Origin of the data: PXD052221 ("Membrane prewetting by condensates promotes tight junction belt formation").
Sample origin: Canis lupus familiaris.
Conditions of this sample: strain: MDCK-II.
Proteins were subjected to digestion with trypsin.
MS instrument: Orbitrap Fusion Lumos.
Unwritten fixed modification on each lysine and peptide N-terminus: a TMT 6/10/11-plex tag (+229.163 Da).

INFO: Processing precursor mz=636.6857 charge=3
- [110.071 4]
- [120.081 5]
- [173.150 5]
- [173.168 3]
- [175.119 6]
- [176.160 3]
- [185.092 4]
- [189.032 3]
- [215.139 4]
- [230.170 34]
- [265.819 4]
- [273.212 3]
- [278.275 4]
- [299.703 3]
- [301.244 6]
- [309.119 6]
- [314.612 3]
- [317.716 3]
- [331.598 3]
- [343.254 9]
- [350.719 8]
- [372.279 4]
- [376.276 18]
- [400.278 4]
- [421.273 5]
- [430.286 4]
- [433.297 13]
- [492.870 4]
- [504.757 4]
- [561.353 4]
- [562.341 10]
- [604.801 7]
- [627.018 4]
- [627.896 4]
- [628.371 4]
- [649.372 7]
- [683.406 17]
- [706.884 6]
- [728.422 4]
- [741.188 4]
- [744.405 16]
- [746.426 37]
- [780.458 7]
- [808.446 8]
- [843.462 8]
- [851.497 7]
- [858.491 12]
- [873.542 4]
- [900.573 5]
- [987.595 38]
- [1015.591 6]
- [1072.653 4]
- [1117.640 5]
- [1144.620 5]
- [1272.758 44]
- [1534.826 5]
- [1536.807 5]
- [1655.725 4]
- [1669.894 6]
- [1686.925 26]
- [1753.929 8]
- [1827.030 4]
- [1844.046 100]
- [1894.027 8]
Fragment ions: 376.276 (y1 +K), 433.297 (y2 +G), 562.341 (y3 +E), 649.372 (y4 +S), 746.426 (y5 +P), 343.254 (b1 +L), 430.286 (b2 +S), 350.719 (b4^2 +NR), 1015.591 (b7 +PAF), 728.422 (y5-H2O), 683.406 (b4-NH3), 780.458 (b5-NH3), 851.497 (b6-NH3), 1144.620 (b8-H2O), 987.595 (a7), 120.081 (immonium F), 230.170 (tag ion)
Candidate peptides:
* LSNRPAFM[Oxidation]PSEGK (0.50)
* ISNRPAFM[Oxidation]PSEGK (0.50)